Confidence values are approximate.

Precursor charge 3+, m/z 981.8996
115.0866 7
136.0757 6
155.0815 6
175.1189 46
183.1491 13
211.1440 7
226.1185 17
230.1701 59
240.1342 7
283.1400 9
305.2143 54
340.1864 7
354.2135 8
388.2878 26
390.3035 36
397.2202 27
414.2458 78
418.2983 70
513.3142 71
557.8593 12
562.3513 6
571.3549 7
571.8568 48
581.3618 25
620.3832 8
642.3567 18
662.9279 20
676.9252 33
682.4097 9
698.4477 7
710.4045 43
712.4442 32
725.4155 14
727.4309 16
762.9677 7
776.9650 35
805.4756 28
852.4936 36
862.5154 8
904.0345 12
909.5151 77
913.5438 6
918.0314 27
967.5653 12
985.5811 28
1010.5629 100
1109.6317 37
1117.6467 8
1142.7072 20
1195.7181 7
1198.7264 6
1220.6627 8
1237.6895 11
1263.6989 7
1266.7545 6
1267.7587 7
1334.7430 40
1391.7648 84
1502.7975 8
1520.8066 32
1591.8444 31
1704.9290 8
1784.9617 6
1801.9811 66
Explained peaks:
136.0757 → immonium Y
155.0815 → internal GP
175.1189 → y1
183.1491 → internal PL-CO
211.1440 → internal PL
226.1185 → internal PQ
240.1342 → internal PAA
283.1400 → internal GPQ
305.2143 → whole tag
340.1864 → internal PIE
390.3035 → a1
397.2202 → y4-NH3
414.2458 → y4
418.2983 → b1
513.3142 → y5
562.3513 → internal EK[TMTpro]
571.8568 → b4^2
581.3618 → b2
620.3832 → b5^2
642.3567 → y6
676.9252 → b6^2
682.4097 → a3
710.4045 → b3
712.4442 → b7^2
725.4155 → internal YEK[TMTpro]
776.9650 → b8^2
805.4756 → b9^2
852.4936 → y8
909.5151 → y9
918.0314 → b11^2
967.5653 → b12^2
1010.5629 → y10
1109.6317 → y11
1117.6467 → y19^2
1142.7072 → b4
1220.6627 → y12-NH3
1237.6895 → y12
1263.6989 → y21^2
1334.7430 → y13
1391.7648 → y14
1502.7975 → y15-H2O
1520.8066 → y15
1591.8444 → y16
1704.9290 → y17
1784.9617 → y18-NH3
1801.9811 → y18
What it could be:
1. [TMTpro]-IYEK[TMTpro]PLAEGPQVTGPIEVPAAR	99%
Mods: a TMTpro tag on the N-terminus and a TMTpro tag on K4; Elemental formula: C122[13C]14H221N29[15N]4O38; Backbone bonds with an ion: 18 of 21; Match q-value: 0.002

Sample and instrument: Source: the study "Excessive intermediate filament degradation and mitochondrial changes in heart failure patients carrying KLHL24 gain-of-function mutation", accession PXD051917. Species sampled: Homo sapiens. The proteins underwent trypsin digestion. For these measurements the instrument was Orbitrap Exploris 480 and fragmentation was done by HCD.